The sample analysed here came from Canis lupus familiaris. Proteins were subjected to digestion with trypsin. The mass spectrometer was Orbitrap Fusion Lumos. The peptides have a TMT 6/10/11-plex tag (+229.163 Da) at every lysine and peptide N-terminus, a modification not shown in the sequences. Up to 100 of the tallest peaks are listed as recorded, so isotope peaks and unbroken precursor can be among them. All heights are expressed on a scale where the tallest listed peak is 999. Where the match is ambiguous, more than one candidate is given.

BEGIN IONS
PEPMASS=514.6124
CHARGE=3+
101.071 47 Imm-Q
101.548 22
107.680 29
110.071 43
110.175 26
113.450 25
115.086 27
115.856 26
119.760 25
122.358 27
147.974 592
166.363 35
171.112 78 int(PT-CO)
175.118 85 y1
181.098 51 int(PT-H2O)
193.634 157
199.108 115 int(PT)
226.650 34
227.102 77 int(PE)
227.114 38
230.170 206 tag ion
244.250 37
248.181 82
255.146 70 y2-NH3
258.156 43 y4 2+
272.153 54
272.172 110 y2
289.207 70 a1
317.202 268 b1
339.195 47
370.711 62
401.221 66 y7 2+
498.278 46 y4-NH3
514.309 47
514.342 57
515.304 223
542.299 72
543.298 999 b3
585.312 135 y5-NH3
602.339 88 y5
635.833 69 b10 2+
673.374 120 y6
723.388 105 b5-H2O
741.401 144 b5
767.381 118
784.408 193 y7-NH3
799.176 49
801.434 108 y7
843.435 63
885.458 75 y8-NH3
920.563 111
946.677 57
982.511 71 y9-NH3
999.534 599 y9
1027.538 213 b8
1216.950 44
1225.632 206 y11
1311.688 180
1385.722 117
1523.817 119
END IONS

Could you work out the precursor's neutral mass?
1540.815 Da [(m/z − 1.00728) × 3].

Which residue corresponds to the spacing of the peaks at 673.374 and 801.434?
The peaks are 128.060 apart, matching glutamine (Q) with residue mass 128.059.

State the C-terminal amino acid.
R = arginine.

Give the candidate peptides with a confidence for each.
- SPEPTQASSRPR (confidence 0.99)

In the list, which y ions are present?
y1, y2, y4, y5, y6, y7, y9 and y11.

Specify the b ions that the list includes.
b1, b3, b5, b8 and b10.

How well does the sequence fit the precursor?
Compared with the calculated m/z (514.6126), the error amounts to -0.4 ppm.

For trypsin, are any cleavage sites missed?
Zero.